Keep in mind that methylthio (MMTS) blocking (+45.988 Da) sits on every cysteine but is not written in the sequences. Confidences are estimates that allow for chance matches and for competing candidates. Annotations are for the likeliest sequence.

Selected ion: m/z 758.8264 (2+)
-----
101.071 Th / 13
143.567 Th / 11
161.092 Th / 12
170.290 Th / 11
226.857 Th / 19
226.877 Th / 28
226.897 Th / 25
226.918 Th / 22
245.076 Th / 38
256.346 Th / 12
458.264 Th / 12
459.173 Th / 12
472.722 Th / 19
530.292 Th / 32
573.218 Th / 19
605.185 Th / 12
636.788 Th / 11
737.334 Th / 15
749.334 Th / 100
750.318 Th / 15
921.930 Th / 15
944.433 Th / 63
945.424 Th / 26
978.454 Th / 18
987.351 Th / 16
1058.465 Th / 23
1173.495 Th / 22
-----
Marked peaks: 530.29 [y(6)]; 750.32 [y(8)]; 944.43 [y(10)]; 472.72 [y(10)^2]; 1058.47 [y(12)]; 1173.50 [y(13)]; 636.79 [y(14)^2]; 245.08 [b(2)]; 459.17 [b(4)]; 573.22 [b(6)]; 987.35 [b(10)]
Call: DEVDGGPPCAPGGTAK - 90%
Monoisotopic mass: 1515.6334 Da
Intensity explained: 43%
Cleavages seen: 6 of 15
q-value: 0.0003
Protein: Cell cycle control protein 50A (TMEM30A, Q9NV96)
Taxon: Homo sapiens
Measured neutral mass: 1515.638 Da
Stretches of unproven order: D1-E2, C9-A10, P11-K16

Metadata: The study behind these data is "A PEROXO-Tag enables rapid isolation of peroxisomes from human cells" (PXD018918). The biological source of the sample is Homo sapiens. Experimental condition: strain: HEK293T; material: peroxisome immunoprecipitate; extract: anti-HA immunoprecipitation (PEROXO-IP); pool: Control-PEROXO and HA-PEROXO cells combined, high pH fractionated. Digestion: trypsin. Precursors were fragmented using HCD; instrument: Q Exactive HF-X.